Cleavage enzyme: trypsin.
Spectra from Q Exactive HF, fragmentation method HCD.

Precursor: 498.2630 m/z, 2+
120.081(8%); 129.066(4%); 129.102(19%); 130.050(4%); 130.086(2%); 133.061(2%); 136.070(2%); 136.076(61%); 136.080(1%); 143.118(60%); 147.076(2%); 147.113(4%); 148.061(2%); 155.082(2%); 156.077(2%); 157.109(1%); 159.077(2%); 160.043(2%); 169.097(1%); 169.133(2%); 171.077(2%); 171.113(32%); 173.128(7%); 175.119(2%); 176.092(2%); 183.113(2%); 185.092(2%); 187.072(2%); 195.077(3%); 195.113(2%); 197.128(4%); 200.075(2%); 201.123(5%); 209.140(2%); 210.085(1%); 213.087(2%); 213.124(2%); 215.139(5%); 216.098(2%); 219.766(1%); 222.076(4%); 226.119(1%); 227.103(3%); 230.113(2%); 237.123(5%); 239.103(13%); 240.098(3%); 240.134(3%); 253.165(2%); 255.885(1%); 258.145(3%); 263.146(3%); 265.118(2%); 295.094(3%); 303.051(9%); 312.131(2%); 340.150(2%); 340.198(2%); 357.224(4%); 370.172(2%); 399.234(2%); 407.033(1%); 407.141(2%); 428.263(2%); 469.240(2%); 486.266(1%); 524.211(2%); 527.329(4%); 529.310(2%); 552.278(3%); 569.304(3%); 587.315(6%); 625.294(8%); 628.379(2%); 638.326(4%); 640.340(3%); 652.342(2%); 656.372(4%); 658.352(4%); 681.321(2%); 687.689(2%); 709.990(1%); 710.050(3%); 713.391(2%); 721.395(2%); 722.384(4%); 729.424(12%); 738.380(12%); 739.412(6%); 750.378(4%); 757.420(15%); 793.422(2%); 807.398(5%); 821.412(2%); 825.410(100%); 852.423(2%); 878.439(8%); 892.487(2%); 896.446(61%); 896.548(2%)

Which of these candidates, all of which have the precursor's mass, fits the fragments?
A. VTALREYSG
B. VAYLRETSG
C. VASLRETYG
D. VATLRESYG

The answer is VASLRETYG, option C.

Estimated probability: 99%
Peak labels:
y7 825.410
imm. Y 136.076
y8 896.446
a2 143.118
b2 171.113
b7 757.420
y2 239.103
y6 738.380
a7 729.424
y8-H2O 878.439
y5 625.294
internal-SL-CO 173.128
b7-H2O 739.412
internal-TY-CO 237.123
internal-SL 201.123
y7-H2O 807.398
internal-SLR 357.224
b6 656.372
b5 527.329
b3 258.145
b3-H2O 240.134
internal-AS 159.077
internal-TY 265.118
internal-LRE 399.234
a6 628.379
internal-SL-H2O 183.113
y3 340.150
internal-ASLR 428.263
internal-SLRE 486.266